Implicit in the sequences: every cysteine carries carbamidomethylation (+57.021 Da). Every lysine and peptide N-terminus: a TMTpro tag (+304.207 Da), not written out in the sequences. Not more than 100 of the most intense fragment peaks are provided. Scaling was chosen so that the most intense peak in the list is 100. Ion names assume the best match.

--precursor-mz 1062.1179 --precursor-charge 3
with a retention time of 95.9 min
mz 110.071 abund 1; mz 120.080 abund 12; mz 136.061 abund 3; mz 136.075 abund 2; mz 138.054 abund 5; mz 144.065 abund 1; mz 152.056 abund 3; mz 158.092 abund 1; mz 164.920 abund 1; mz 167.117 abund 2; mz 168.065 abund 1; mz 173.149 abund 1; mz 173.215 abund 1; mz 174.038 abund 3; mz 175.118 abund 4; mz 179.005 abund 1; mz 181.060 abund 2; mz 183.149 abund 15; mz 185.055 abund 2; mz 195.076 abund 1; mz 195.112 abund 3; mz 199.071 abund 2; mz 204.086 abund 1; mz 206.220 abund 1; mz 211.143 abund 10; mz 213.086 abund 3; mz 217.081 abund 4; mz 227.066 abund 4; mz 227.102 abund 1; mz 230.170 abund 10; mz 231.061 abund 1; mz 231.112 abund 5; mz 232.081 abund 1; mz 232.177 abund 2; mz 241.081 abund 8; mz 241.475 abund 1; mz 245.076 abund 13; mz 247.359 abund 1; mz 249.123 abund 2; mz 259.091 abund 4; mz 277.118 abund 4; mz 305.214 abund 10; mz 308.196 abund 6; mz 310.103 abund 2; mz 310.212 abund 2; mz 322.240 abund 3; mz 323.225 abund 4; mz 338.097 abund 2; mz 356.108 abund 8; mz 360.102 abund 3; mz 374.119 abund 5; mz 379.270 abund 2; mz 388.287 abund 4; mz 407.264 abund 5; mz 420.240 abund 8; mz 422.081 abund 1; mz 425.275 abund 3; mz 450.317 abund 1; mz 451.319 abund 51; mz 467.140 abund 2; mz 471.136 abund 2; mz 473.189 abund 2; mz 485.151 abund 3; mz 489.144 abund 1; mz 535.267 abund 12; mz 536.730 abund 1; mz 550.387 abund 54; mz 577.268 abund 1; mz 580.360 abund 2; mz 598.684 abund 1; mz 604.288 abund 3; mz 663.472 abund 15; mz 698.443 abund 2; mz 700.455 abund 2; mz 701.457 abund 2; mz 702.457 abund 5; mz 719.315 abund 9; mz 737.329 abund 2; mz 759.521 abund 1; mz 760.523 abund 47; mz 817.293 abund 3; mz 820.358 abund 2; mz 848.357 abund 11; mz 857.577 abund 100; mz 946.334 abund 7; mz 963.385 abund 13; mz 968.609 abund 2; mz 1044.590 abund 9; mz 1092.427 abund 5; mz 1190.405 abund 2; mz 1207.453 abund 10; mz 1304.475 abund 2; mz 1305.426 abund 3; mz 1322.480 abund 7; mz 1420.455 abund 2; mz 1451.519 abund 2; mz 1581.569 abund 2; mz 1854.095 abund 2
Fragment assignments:
- 120.080: imm. F
- 167.117: internal PP-CO
- 183.149: internal PI-CO
- 195.112: internal PP
- 211.143: internal PI
- 217.081: internal DE-CO
- 227.066: internal DE-H2O
- 227.102: internal EP
- 231.061: internal DD
- 241.081: internal EE-H2O
- 245.076: internal DE
- 249.123: internal EF-CO
- 259.091: internal EE
- 277.118: internal EF
- 305.214: tag ion
- 308.196: internal PPI
- 310.212: internal PIV
- 356.108: internal EDE-H2O
- 360.102: internal DED
- 374.119: internal EDE
- 407.264: internal PPIV
- 420.240: b1
- 451.319: y1
- 489.144: internal DEDE
- 535.267: b2
- 550.387: y2
- 604.288: b3-H3PO4
- 663.472: y3
- 719.315: b4-H3PO4
- 760.523: y4
- 817.293: b4
- 848.357: b5-H3PO4
- 857.577: y5
- 946.334: b5
- 963.385: b6-H3PO4
- 968.609: y6-H2O
- 1092.427: b7-H3PO4
- 1190.405: b7
- 1207.453: b8-H3PO4
- 1305.426: b8
- 1322.480: b9-H3PO4
- 1420.455: b9
- 1451.519: b10-H3PO4
Proposed peptide: DDS[+79.9663]DEDEDDEEEDEFEPPIVK 0.99
Mods: phosphorylation on S3 | Calculated mass: 3183.3314 Da | Bond coverage: 12 of 20 | Protein match: Nucleolin (Ncl, P09405) | Organism: Mus musculus | Precursor neutral mass: 3183.332 Da | Cleavage: one end was not made by the enzyme | Order not fixed by the main ion series: S3-D4, D6-E7, E10-E16

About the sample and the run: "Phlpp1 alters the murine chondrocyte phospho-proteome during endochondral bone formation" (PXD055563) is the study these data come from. Sample: Mus musculus. Recorded for this sample: material: chondrocytes; extract: phosphopeptide enriched (Fe-NTA); fraction: 03. Digestion enzyme: trypsin. The spectra were recorded on Orbitrap Fusion Lumos.